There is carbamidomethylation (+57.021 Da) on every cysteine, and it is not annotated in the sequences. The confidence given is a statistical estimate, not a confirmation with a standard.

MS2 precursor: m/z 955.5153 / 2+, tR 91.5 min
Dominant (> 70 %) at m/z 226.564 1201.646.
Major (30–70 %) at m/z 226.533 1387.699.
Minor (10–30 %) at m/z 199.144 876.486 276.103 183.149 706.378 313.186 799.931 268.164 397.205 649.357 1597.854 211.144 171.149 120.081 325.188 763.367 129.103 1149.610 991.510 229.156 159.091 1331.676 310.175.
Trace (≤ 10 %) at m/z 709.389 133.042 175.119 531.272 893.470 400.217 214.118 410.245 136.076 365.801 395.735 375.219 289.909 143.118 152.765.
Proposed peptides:
  VVNPLGEPLDGLGPIEYK: 70%
  VVNPLGEPIDGLGPIEYK: 25%
Identified fragments (first sequence):
y1-H2O	129.103
imm. Y	136.076
a2	171.149
int. PL-CO	183.149
b2	199.144
int. PL	211.144
int. VN	214.118
int. PLG	268.164
y2	310.175
b3	313.186
int. NPL	325.188
b4	410.245
y5	649.357
y6	706.378
b7	709.389
y8	876.486
y9	991.510
y11	1201.646
y13	1387.699
y15	1597.854

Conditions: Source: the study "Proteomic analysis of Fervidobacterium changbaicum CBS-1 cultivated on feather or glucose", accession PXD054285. The material is from Fervidobacterium changbaicum. Sample details: strain: CBS-1; genome: CP026721. Digested with trypsin. The instrument in this experiment was Orbitrap Exploris 480.